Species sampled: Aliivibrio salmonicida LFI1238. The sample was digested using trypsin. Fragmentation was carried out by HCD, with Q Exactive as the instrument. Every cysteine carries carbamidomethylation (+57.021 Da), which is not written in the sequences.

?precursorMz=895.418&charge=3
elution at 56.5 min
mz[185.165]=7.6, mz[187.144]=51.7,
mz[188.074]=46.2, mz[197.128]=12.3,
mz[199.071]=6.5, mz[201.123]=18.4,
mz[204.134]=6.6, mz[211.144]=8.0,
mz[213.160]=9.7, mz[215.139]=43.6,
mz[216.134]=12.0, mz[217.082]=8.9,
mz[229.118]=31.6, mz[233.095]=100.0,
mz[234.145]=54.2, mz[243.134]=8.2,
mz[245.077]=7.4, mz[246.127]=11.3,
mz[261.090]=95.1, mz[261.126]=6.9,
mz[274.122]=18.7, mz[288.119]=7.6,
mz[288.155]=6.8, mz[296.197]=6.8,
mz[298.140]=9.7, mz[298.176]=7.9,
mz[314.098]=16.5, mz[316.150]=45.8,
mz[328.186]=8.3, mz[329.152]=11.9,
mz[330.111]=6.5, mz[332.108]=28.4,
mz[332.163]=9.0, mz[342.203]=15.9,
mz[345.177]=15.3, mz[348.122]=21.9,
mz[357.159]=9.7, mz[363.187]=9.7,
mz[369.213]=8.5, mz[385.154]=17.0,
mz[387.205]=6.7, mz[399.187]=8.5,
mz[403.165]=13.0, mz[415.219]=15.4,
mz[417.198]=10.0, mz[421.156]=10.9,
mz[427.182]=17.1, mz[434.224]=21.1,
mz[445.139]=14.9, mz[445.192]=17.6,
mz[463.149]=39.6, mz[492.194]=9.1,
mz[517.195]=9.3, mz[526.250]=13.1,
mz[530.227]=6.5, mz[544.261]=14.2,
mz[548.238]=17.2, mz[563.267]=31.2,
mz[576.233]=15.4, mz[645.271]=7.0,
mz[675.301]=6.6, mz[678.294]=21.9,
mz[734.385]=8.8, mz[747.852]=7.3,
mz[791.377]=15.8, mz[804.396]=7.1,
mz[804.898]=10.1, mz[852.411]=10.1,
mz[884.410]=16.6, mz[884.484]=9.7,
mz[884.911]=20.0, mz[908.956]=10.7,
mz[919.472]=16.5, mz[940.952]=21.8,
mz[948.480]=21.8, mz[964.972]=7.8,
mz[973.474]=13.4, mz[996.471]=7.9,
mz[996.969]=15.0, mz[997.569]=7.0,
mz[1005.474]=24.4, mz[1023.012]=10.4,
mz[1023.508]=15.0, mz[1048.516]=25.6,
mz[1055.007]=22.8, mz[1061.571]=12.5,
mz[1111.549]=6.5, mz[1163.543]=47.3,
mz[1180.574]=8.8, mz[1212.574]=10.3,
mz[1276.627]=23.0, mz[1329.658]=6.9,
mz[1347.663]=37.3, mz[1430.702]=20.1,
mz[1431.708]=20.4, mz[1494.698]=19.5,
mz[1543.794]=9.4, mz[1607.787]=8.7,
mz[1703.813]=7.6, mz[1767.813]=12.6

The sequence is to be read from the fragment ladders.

The precursor has m/z 895.418 and charge 3+, which gives a neutral mass of 2683.232 Da.

y series, C-terminal end first, starting from the mass of water plus a proton (19.018):
y2 234.145: +215.127 = a gap consistent with K + S
y3 363.187: +129.042 = E
y4 434.224: +71.037 = A
y5 563.267: +129.043 = E
y6 678.294: +115.027 = D
y7 791.377: +113.083 = L/I
y8 919.472: +128.095 = K
y9 1048.516: +129.044 = E
y10 1163.543: +115.027 = D
y11 1276.627: +113.084 = L/I
y12 1347.663: +71.036 = A
y13 1494.698: +147.035 = M(+15.99)
y14 1607.787: +113.089 = L/I
y15 1767.813: +160.026 = C(+57.02)
From the end of the y ladder to the whole peptide (MH+): 916.43 = a stretch that the mass alone does not identify

b fragments, read from the N-terminus, starting with one proton (1.007):
b2 261.090: +260.083 = a gap consistent with E + M
b3 348.122: +87.032 = S
b4 463.149: +115.027 = D
b5 576.233: +113.084 = L/I
b6 675.301: +99.068 = V

Across the two ladders, b 675.301 to the complement of y 1767.813: 242.13 = a gap consistent with E + L/I, or K + N

What the steps support is <gap 260.083>SDLV<gap 242.13>CLM[Oxidation]ALDEKLDEAE<gap 215.127>; they leave the rest open. I and L are not distinguished.

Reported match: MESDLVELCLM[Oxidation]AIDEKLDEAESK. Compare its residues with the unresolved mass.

260.083: ME, 260.083 by calculation
242.13: EL, 242.127 by calculation
215.127: SK, 215.127 by calculation
Peptide mass: 2683.228 Da (calculated).

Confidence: very high
Identified fragments:
int. LV-CO 185.165
int. ES-H2O 199.071
int. DL-CO 201.123
int. LV 213.160
int. EL-CO 215.139
y2-H2O 216.134
int. ES 217.082
int. DL 229.118
a2 233.095
y2 234.145
int. EL 243.134
int. DE 245.077
int. LC-CO 246.127
b2 261.090
int. LM[Oxidation] 261.126
int. LC 274.122
int. AES 288.119
int. SDL-H2O 298.140
int. ESD-H2O 314.098
int. SDL 316.150
int. DLV 328.186
b3-H2O 330.111
int. ESD 332.108
int. LM[Oxidation]A 332.163
int. LVE 342.203
y3-H2O 345.177
b3 348.122
y3 363.187
int. ELC-H2O 385.154
int. LCL 387.205
int. ELC 403.165
int. SDLV 415.219
y4-NH3 417.198
int. CLM[Oxidation] 421.156
y4 434.224
b4-H2O 445.139
int. ESDL 445.192
b4 463.149
int. CLM[Oxidation]A 492.194
a5 548.238
y5 563.267
b5 576.233
b6 675.301
y6 678.294
y13²⁺ 747.852
y7 791.377
y14²⁺ 804.396
y14²⁺ isotope 804.898
y15-CH4SO²⁺ 852.411
y15²⁺ 884.410
y15²⁺ isotope 884.911
y16-CH4SO²⁺ 908.956
y8 919.472
y16²⁺ 940.952
y17-CH4SO²⁺ 973.474
y17-H2O²⁺ 996.471
y17-NH3²⁺ 996.969
y17²⁺ 1005.474
y18-CH4SO²⁺ 1023.012
y18-CH4SO²⁺ isotope 1023.508
y9 1048.516
y18²⁺ 1055.007
y19²⁺ 1111.549
y10 1163.543
y21-CH4SO²⁺ 1180.574
y21²⁺ 1212.574
y11 1276.627
y12-H2O 1329.658
y12 1347.663
y13-CH4SO 1430.702
y13-CH4SO isotope 1431.708
y13 1494.698
y14-CH4SO 1543.794
y14 1607.787
y15-CH4SO 1703.813
y15 1767.813